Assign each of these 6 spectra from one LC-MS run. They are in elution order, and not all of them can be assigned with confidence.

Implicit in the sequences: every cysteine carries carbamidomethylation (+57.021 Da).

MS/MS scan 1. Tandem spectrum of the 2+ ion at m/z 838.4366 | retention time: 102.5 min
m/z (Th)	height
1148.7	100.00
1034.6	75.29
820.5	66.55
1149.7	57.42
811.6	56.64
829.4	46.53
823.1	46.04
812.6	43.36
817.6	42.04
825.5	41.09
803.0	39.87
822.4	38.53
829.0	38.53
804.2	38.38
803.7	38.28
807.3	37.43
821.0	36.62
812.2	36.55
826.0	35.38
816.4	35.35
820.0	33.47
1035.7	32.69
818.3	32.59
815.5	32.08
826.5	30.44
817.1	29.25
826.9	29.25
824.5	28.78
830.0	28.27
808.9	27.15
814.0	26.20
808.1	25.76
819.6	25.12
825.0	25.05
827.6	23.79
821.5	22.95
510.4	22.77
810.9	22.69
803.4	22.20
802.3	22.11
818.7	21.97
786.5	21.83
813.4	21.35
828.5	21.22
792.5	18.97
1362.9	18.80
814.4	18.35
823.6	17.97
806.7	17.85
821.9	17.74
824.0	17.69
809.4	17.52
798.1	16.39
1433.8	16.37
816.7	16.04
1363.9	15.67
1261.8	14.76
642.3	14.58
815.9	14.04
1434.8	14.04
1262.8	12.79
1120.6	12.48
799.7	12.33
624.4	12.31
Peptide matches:
#1 NQATINPSQTLFDVK | 90%
What each peak is:
510.4 → b5-H2O
624.4 → b6-H2O
642.3 → b6
809.4 → b8-NH3
829.4 → precursor-H2O++
1034.6 → y9
1035.7 → y9 M+1
1148.7 → y10
1149.7 → y10 M+1
1261.8 → y11
1262.8 → y11 M+1
1362.9 → y12
1363.9 → y12 M+1
1433.8 → y13
1434.8 → y13 M+1

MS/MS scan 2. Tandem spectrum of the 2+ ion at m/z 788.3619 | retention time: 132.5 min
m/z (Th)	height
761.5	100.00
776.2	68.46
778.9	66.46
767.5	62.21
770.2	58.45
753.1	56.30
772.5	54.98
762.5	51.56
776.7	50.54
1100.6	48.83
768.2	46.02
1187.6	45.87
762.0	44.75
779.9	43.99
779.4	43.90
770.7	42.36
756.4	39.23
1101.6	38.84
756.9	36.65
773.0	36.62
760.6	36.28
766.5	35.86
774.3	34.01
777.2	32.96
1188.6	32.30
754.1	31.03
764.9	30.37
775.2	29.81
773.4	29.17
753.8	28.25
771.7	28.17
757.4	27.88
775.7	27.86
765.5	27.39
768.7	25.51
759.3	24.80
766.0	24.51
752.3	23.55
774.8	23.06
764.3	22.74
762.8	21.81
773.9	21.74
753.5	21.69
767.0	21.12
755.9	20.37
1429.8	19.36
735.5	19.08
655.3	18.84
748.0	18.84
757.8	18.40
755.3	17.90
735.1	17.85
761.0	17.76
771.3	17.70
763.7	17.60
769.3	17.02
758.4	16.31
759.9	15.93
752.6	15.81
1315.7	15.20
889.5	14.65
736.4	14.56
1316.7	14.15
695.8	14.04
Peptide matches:
#1 M(+15.99)IQSPNSFFM(+15.99)DVK | 90%
What each peak is:
655.3 → y5
756.4 → b7-H2O
774.3 → b7
779.4 → precursor-H2O++
889.5 → y7
1100.6 → y9
1101.6 → y9 M+1
1187.6 → y10
1188.6 → y10 M+1
1315.7 → y11
1316.7 → y11 M+1
1429.8 → b12

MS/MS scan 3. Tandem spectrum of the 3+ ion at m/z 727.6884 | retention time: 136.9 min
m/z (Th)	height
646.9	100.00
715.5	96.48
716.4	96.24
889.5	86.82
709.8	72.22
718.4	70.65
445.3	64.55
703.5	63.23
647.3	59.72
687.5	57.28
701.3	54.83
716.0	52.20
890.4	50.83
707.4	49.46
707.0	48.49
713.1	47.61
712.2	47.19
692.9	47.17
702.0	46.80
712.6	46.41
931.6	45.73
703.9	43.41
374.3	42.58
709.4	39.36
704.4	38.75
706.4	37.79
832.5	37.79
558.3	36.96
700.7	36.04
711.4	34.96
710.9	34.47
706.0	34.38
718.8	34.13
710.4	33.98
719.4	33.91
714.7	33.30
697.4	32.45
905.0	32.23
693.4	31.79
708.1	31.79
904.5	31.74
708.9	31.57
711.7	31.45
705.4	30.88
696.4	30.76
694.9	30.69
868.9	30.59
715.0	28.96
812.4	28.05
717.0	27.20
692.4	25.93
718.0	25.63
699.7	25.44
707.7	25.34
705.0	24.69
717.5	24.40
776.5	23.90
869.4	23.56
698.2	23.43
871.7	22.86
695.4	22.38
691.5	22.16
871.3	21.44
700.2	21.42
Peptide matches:
#1 LASLEDFISM(+15.99)QNEELAAQR | 90%
What each peak is:
374.3 → y3
445.3 → y4
558.3 → y5
646.9 → y11++
687.5 → y6
703.5 → y12++
776.5 → b7
812.4 → b14++
868.9 → b15++
871.7 → b8-H2O
889.5 → b8
890.4 → b8 M+1
904.5 → b16++

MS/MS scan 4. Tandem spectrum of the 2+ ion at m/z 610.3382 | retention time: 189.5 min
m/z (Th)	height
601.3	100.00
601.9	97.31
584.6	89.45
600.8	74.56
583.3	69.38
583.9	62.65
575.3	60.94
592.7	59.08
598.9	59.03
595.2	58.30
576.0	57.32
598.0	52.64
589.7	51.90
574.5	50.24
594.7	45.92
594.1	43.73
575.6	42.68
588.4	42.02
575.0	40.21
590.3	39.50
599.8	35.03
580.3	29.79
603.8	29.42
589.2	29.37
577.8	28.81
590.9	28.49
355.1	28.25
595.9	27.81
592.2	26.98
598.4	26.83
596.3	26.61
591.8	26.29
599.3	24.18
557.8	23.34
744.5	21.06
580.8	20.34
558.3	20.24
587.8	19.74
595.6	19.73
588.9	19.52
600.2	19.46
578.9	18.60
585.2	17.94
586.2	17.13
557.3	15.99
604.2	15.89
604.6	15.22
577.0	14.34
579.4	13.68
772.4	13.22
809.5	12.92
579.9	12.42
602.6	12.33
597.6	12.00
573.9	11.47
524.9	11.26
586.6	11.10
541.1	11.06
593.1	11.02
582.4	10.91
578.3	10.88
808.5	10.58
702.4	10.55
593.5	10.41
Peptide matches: no confident match

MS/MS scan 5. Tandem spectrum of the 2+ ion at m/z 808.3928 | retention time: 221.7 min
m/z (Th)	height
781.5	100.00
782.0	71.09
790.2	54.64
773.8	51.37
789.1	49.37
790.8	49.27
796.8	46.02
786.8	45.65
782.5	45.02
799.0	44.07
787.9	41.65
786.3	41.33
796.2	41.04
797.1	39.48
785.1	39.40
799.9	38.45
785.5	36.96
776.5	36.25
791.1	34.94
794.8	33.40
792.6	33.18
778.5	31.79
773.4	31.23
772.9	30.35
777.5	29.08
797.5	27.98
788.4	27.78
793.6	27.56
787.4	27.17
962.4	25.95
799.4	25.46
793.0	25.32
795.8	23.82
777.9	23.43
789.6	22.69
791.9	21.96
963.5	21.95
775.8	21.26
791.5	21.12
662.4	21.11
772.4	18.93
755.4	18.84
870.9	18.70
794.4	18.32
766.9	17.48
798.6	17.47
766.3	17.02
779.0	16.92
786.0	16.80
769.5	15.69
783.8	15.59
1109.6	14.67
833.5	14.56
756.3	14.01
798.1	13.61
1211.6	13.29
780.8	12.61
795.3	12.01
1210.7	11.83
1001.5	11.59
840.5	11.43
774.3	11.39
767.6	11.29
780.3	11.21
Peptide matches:
#1 LYETFWNSQSNVK | 90%
What each peak is:
662.4 → y6
776.5 → y7
799.4 → precursor-H2O++
840.5 → b6
962.4 → y8
1109.6 → y9
1210.7 → y10

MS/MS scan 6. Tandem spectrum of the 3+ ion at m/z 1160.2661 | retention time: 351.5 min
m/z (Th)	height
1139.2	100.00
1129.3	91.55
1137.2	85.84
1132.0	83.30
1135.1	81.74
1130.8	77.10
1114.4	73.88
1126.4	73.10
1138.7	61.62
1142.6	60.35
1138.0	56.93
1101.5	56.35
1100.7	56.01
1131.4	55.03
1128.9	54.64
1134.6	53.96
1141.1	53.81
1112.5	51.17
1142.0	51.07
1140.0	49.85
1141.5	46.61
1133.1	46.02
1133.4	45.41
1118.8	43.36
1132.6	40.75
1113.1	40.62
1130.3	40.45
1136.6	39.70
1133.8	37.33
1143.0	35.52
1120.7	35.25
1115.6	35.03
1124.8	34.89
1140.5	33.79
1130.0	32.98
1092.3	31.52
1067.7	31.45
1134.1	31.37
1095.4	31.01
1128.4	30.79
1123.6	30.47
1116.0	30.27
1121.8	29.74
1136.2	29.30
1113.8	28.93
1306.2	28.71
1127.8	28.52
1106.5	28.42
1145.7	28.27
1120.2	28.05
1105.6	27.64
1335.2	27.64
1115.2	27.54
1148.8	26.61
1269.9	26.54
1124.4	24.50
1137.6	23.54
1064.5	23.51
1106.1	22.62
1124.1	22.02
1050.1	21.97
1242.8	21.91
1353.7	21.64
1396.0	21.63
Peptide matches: no confident match

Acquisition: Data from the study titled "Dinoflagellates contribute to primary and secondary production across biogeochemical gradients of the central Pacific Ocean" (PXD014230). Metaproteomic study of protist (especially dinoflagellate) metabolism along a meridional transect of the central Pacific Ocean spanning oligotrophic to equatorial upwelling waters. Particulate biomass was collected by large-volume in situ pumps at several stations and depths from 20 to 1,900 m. Recorded for this sample: organism: marine plankton community; material: particulate biomass on filter; setting: 500 m depth; station: 5. Proteins were proteolysed with trypsin. Spectra were acquired on Orbitrap Fusion. The fragment scans are low resolution (about ±0.5 m/z).